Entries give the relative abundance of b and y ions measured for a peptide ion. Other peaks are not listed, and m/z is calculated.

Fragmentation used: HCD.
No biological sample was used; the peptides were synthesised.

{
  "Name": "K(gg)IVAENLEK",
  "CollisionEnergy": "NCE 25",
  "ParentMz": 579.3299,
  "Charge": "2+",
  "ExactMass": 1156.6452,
  "peaks": {"147.113": [7, "y1"], "276.155": [6, "y2"], "356.229": [34, "b2"], "389.239": [2, "y3"], "455.298": [26, "b3"], "503.282": [6, "y4"], "526.335": [5, "b4"], "632.325": [8, "y5"], "655.377": [4, "b5"], "703.362": [43, "y6"], "769.420": [3, "b6"], "802.430": [100, "y7"], "882.504": [5, "b7"], "915.515": [9, "y8"], "1011.547": [7, "b8"]}
}

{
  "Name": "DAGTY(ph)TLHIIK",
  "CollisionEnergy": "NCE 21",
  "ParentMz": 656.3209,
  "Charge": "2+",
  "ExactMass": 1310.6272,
  "peaks": {"147.113": [12, "y1"], "187.071": [8, "b2"], "244.093": [4, "b3"], "260.197": [10, "y2"], "345.140": [10, "b4"], "373.281": [7, "y3"], "484.254": [1, "y7^2+"], "510.340": [9, "y4"], "526.726": [1, "b9^2+"], "534.778": [17, "y8^2+"], "563.289": [100, "y9^2+"], "588.170": [2, "b5"], "598.807": [26, "y10^2+"], "623.424": [3, "y5"], "689.218": [1, "b6"], "724.472": [9, "y6"], "802.302": [3, "b7"], "939.361": [7, "b8"], "967.501": [19, "y7"], "1052.445": [9, "b9"], "1068.549": [4, "y8"], "1125.570": [9, "y9"], "1165.529": [13, "b10"]}
}

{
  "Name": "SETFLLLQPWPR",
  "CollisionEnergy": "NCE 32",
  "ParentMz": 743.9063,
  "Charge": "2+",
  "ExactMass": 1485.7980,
  "peaks": {"175.119": [4, "y1"], "217.082": [30, "b2"], "272.172": [23, "y2"], "318.130": [28, "b3"], "458.251": [5, "y3"], "465.198": [9, "b4"], "555.304": [100, "y4"], "578.282": [12, "b5"], "683.362": [53, "y5"], "691.366": [7, "b6"], "796.446": [89, "y6"], "804.450": [2, "b7"], "909.531": [83, "y7"], "1022.615": [44, "y8"], "1169.683": [18, "y9"], "1270.731": [11, "y10"]}
}

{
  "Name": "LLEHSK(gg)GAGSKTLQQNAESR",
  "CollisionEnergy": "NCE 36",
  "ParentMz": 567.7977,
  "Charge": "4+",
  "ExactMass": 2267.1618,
  "peaks": {"175.119": [22, "y1"], "227.175": [30, "b2"], "262.151": [100, "y2"], "391.194": [45, "y3"], "462.231": [64, "y4"], "475.756": [8, "b8^2+"], "493.277": [9, "b4"], "576.274": [91, "y5"], "580.309": [9, "b5"], "587.812": [23, "y10^2+"], "631.328": [8, "y11^2+"], "638.324": [37, "y17^3+"], "659.839": [24, "y12^2+"], "662.354": [15, "b12^2+"], "681.339": [20, "y18^3+"], "695.358": [11, "y13^2+"], "704.332": [93, "y6"], "719.033": [24, "y19^3+"], "723.868": [51, "y14^2+"], "832.391": [92, "y7"], "844.937": [15, "y15^2+"], "888.453": [36, "y16^2+"], "945.475": [55, "y8"], "1046.522": [60, "y9"], "1047.532": [20, "b19^2+"], "1174.617": [8, "y10"], "1446.729": [5, "y14"]}
}

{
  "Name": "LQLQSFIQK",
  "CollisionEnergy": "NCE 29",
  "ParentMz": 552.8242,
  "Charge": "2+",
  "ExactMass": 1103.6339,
  "peaks": {"147.113": [8, "y1"], "242.150": [54, "b2"], "275.171": [5, "y2"], "355.234": [5, "b3"], "432.253": [3, "y7^2+"], "750.414": [100, "y6"], "830.477": [1, "b7"], "863.499": [49, "y7"]}
}

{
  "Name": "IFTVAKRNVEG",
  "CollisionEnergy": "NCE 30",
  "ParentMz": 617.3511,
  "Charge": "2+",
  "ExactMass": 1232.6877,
  "peaks": {"261.160": [58, "b2"], "362.207": [29, "b3"], "436.751": [16, "y8^2+"], "487.275": [90, "y9^2+"], "515.314": [9, "b9^2+"], "560.809": [76, "y10^2+"], "574.294": [18, "y5"], "579.835": [29, "b10^2+"], "702.389": [23, "y6"], "773.426": [68, "y7"], "872.495": [37, "y8"], "973.543": [100, "y9"], "1120.611": [10, "y10"]}
}

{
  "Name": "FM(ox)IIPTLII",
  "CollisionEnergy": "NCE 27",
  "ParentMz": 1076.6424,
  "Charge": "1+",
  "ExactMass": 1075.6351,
  "peaks": {"245.186": [3, "y2"], "295.111": [51, "b2"], "358.270": [4, "y3"], "408.195": [100, "b3"], "521.279": [35, "b4"], "556.370": [100, "y5"], "618.332": [1, "b5"], "669.455": [9, "y6"], "719.380": [21, "b6"], "832.464": [28, "b7"], "945.548": [9, "b8"]}
}

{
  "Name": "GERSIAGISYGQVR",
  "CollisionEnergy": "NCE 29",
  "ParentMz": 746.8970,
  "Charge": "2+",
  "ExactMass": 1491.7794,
  "peaks": {"175.119": [46, "y1"], "343.172": [27, "b3"], "459.267": [7, "y4"], "614.326": [11, "b6"], "653.865": [100, "y12^2+"], "709.363": [23, "y6"], "784.431": [22, "b8"], "822.447": [6, "y7"], "871.463": [6, "b9"], "879.468": [41, "y8"], "950.505": [35, "y9"], "1034.526": [7, "b10"], "1063.589": [18, "y10"], "1091.548": [6, "b11"], "1150.621": [32, "y11"], "1219.607": [10, "b12"], "1318.675": [17, "b13"]}
}